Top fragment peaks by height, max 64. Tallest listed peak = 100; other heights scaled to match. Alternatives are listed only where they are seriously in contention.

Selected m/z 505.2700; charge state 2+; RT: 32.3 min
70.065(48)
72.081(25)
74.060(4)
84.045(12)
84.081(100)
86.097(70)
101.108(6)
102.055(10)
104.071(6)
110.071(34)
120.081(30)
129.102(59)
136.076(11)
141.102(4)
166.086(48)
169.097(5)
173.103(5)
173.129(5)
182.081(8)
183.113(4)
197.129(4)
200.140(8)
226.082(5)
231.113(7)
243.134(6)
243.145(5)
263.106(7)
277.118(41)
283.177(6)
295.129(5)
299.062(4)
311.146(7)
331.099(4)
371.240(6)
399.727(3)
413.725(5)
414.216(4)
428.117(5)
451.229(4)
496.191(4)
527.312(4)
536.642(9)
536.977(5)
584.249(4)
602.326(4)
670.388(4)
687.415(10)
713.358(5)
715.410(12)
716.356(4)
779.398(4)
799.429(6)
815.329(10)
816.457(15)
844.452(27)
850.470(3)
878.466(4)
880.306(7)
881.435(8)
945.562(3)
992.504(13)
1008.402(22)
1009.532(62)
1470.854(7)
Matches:
- KNKSGSLEF: very strong
Calculated mass: 1008.5240 Da
Mass error: +1.4 ppm
Intensity explained: 54%
Protein's organism: Homo sapiens
Observed mass: 1008.525 Da
Ion assignments:
- y1+, 166.09
- y2+, 295.13
- y8+, 881.44
- b2+, 243.15
- b3+, 371.24
- b6+, 602.33
- b7+, 715.41
- b8+, 844.45
- y2-H2O+, 277.12
- b8-H2O++, 413.73
- b8-NH3++, 414.22
- a1+, 101.11
- a7+, 687.42
- a8+, 816.46
- p+, 1009.53
- immonium E-H2O, 84.05
- immonium K-NH3, 84.08
- immonium L/I, 86.10
- immonium E, 102.06
- immonium F, 120.08

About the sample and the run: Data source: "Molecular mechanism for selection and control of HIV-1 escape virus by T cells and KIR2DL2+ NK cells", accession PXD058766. The study's record names Homo sapiens and Human immunodeficiency virus 1. Protease: none. Instrument of acquisition: Q Exactive HF.